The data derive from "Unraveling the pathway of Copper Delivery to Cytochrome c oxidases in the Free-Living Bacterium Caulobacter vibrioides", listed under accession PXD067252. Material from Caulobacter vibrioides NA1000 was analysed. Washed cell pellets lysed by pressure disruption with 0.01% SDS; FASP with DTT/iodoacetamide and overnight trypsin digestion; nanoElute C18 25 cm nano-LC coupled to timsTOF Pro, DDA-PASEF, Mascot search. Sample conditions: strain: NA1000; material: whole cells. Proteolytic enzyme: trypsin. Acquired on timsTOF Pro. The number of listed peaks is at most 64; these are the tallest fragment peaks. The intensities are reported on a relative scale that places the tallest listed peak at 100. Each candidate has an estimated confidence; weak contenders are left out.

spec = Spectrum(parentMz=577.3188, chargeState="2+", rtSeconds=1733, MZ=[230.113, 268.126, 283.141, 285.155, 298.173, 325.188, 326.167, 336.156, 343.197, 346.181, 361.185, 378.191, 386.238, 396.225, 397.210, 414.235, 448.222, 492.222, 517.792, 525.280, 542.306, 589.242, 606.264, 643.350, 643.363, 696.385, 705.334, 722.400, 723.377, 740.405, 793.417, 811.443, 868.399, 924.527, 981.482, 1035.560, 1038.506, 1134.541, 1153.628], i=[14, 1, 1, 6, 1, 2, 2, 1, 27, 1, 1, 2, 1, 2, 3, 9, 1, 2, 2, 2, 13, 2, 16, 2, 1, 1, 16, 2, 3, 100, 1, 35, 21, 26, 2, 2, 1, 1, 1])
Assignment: TQLAPTPVGNR
Assignment confidence: 99%
Modifications: none; Elemental formula: C49H84N16O16; Calculated mass: 1152.6251 Da; Intensity explained: 76%; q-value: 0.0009; Protein: TonB-dependent receptor (CCNA_02910, A0A0H3CBS1); Location: 342-352; Organism: Caulobacter vibrioides
Ion assignments:
* 346.181 = y3
* 542.306 = y5
* 643.350 = y6
* 740.405 = y7
* 811.443 = y8
* 924.527 = y9
* 230.113 = b2
* 343.197 = b3
* 414.235 = b4
* 525.280 = y5-17
* 722.400 = y7-18
* 723.377 = y7-17
* 1035.560 = y10-17
* 517.792 = y10-18^2
* 325.188 = b3-18
* 326.167 = b3-17
* 396.225 = b4-18
* 397.210 = b4-17
* 386.238 = a4
* 1153.628 = prec
* 298.173 = int TPV